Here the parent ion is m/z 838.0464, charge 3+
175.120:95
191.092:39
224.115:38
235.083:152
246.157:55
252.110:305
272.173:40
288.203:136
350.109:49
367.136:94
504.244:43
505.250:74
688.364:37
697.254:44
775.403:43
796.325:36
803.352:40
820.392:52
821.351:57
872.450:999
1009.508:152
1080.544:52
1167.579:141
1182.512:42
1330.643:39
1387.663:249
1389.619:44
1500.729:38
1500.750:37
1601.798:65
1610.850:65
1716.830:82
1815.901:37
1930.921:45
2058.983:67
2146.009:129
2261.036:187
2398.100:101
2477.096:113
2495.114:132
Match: NHDSGADVDTLGYSAHPSAEAELR (very high, 99%)
PTMs: none | Formula: C104H158N32O41 | Calculated monoisotopic mass: 2511.1262 Da | Mass error: -3.5 ppm | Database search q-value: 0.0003 | Protein match: Molybdopterin synthase catalytic subunit 1 (moaE1, A0ABY3Z0R1) | Taxon: Streptomyces rimosus | Order taken from the database: G5-A6, A19-E22
Fragment assignments:
y1	175.120
y2	288.203
y6	688.364
y7	775.403
y8	872.450
y9	1009.508
y10	1080.544
y11	1167.579
y12	1330.643
y13	1387.663
y14	1500.750
y15	1601.798
y16	1716.830
y17	1815.901
y18	1930.921
y20	2058.983
y21	2146.009
y22	2261.036
y23	2398.100
b2	252.110
b3	367.136
b7	697.254
b8	796.325
b12	1182.512
b2-NH3	235.083
b3-NH3	350.109
a2	224.115

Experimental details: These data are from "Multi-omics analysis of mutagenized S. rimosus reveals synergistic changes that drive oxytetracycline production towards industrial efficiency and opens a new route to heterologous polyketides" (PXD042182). This sample is of Streptomyces rimosus subsp. rimosus origin. The sample: material: cells. Proteins were digested with trypsin. These spectra were measured on Q Exactive HF. Note that fragments of known charge are reported as if singly charged.